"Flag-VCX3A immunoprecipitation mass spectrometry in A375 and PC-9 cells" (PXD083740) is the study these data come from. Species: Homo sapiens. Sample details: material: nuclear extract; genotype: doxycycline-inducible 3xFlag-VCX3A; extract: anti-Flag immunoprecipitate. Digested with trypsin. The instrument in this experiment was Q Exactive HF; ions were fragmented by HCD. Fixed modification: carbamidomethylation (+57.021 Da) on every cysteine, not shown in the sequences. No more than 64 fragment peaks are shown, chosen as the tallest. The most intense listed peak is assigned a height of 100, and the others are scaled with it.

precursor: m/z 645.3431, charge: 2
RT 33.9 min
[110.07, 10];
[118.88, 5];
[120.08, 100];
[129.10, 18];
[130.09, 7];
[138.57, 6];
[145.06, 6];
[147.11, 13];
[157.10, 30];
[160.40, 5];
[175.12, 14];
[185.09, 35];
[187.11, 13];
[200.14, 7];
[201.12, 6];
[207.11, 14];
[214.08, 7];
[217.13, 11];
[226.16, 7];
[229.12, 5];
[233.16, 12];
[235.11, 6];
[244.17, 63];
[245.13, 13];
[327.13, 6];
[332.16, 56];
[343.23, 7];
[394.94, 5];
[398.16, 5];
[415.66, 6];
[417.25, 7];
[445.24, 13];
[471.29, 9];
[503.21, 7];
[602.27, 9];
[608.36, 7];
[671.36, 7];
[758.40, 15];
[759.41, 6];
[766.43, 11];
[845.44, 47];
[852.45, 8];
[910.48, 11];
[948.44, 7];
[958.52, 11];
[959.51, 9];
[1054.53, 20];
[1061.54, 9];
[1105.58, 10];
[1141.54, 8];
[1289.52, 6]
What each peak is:
147.11  y1
244.17  y2
343.23  y3
471.29  y5
671.36  y7
758.40  y8
845.44  y9
958.52  y10
1105.58  y11
185.09  b2
332.16  b3
445.24  b4
129.10  y1-H2O
130.09  y1-NH3
226.16  y2-H2O
157.10  a2
417.25  a4
201.12  LS internal
217.13  PF-CO internal
245.13  PF internal
120.08  immonium F
Leading candidate: SPFLSSAEGAVPK (prob. 0.99)
Mods: none; Formula: C58H92N14O19; Error: +4.1 ppm; Backbone bonds with an ion: 9 of 12; Source protein: Ankyrin repeat domain-containing protein 11 (ANKRD11, Q6UB99); Protein positions: 609-621; Neutral mass: 1288.672 Da; Stretches of unproven order: S1-P2, A7-E8, G9-A10